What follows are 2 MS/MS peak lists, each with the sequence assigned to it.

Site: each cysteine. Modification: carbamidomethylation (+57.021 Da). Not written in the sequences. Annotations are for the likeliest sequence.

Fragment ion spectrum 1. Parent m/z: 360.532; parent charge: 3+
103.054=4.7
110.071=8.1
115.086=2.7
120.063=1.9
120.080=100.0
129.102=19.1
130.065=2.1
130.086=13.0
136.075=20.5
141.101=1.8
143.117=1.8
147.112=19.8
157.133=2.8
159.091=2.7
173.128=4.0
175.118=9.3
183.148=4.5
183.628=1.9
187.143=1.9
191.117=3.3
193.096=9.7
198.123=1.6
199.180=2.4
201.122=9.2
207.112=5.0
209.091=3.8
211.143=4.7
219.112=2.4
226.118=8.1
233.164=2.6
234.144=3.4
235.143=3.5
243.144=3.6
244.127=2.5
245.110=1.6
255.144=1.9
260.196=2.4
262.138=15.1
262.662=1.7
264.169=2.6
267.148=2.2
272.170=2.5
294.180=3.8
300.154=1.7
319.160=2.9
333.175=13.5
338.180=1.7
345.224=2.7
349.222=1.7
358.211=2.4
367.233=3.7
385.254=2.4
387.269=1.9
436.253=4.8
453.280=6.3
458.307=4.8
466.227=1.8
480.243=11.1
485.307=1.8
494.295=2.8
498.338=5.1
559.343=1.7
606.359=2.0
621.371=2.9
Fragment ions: 147.112 (y1), 262.138 (y2), 333.175 (y3), 480.243 (y4), 243.144 (b2), 453.280 (b4), 129.102 (y1-H2O), 130.086 (y1-NH3), 244.127 (y2-H2O), 245.110 (y2-NH3), 226.118 (b2-NH3), 436.253 (b4-NH3), 183.148 (internal PL-CO), 191.117 (internal FA-CO), 211.143 (internal PL), 219.112 (internal FA), 358.211 (internal PLF), 120.080 (Imm-F)
Leading candidate: NKPLFFADK [high]

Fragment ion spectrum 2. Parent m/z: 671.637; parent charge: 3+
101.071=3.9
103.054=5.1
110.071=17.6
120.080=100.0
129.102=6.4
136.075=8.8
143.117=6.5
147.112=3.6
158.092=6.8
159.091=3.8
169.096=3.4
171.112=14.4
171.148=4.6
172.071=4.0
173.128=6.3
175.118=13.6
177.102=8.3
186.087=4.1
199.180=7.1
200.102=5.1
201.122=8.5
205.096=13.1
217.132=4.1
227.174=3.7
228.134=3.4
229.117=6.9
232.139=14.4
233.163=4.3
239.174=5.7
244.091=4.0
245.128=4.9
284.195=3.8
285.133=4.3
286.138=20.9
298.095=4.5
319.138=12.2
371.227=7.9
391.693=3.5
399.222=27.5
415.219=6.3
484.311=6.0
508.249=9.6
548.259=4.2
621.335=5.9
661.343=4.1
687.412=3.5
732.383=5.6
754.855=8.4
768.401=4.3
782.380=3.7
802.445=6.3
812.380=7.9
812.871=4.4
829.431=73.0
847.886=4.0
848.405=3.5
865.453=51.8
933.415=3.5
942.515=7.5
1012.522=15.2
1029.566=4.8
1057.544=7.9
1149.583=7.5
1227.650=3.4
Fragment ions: 175.118 (y1), 232.139 (y2), 508.249 (y4), 621.335 (y5), 768.401 (y6), 865.453 (y7), 1012.522 (y8), 1149.583 (y9), 754.855 (y13^2), 847.886 (y15^2), 933.415 (y17^2), 205.096 (b2), 319.138 (b3), 158.092 (y1-NH3), 177.102 (a2), 172.071 (internal GN), 186.087 (internal NA), 200.102 (internal GAA), 217.132 (internal FP-CO), 244.091 (internal ADG), 245.128 (internal FP), 285.133 (internal HF), 298.095 (internal CH), 110.071 (Imm-H), 120.080 (Imm-F)
Leading candidate: FGNADGAACHFPFIFEGR [high]
Likely interfering peptide: IGLDLPALNMQR/2 at m/z 670.87, with 171.112 (b2), 284.195 (b3), 399.222 (b4), 548.259 (y4), 661.343 (y5), 732.383 (y6), 829.431 (y7), 942.515 (y8), 1057.544 (y9), 1227.650 (y11)

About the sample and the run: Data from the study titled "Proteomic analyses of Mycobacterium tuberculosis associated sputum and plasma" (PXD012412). Organisms in this study: Mycobacterium tuberculosis and Homo sapiens. Recorded for this sample: extract: FASP tryptic digest. The peptides come from proteins digested with trypsin. Data were collected with HCD fragmentation on Q Exactive.